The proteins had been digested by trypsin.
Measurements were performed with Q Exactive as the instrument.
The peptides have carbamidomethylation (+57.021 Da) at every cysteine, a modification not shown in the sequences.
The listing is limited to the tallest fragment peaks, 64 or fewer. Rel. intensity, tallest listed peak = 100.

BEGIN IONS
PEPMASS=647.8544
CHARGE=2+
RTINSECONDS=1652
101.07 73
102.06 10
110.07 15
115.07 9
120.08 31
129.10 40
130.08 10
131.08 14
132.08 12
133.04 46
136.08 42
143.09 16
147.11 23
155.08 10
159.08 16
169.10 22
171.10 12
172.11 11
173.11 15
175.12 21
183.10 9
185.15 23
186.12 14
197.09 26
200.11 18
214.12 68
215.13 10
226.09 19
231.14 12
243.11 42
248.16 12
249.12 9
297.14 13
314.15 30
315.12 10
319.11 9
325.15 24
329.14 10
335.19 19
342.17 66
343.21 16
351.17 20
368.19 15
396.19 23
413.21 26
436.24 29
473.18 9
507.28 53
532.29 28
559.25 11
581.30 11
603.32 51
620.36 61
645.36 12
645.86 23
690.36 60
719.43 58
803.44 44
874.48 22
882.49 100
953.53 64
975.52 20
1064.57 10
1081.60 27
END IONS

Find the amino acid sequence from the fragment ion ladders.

Taking the precursor at m/z 647.8544 with its charge of 2+, we get a neutral mass of 1293.694 Da.

Start at 19.018 (water plus a proton) and follow the y series from the C-terminus:
y1 147.11: +128.09 = K
y2 248.16: +101.05 = T
y3 335.19: +87.03 = S
y4 436.24: +101.05 = T
y5 507.28: +71.04 = A
y6 620.36: +113.08 = L/I
y7 719.43: +99.07 = V
y8 882.49: +163.06 = Y
y9 953.53: +71.04 = A
MH+ minus the last y ion: 341.17 = an unassigned stretch

b ions read from the N-terminal end; the starting point is a proton (1.007):
b2 214.12: +213.11 = a mass that would fit G + R, or N + V
b4 413.21: +199.09 = a mass that would fit A + Q

From b 214.12, y 953.53 and the neutral mass: 128.06 = Q

Together the steps give [213.11]QAYVLATSTK, with each open stretch written as its mass. Leu and Ile weigh the same, so both are written L.

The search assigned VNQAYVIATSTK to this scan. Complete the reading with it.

213.11: VN, 213.111 by calculation
Total: 1293.693 Da calculated, 1293.694 Da from the precursor.

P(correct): 99%
Peak assignments: 101.07 imm(Q), 129.10 y1-H2O+, 136.08 imm(Y), 147.11 y1+, 186.12 a2+, 197.09 b2-NH3+, 214.12 b2+, 243.11 internal-NQ, 248.16 y2+, 325.15 b3-NH3+, 335.19 y3+, 396.19 b4-NH3+, 413.21 b4+, 436.24 y4+, 507.28 y5+, 532.29 y10-H2O++, 559.25 b5-NH3+, 620.36 y6+, 719.43 y7+, 882.49 y8+, 953.53 y9+, 1064.57 y10-NH3+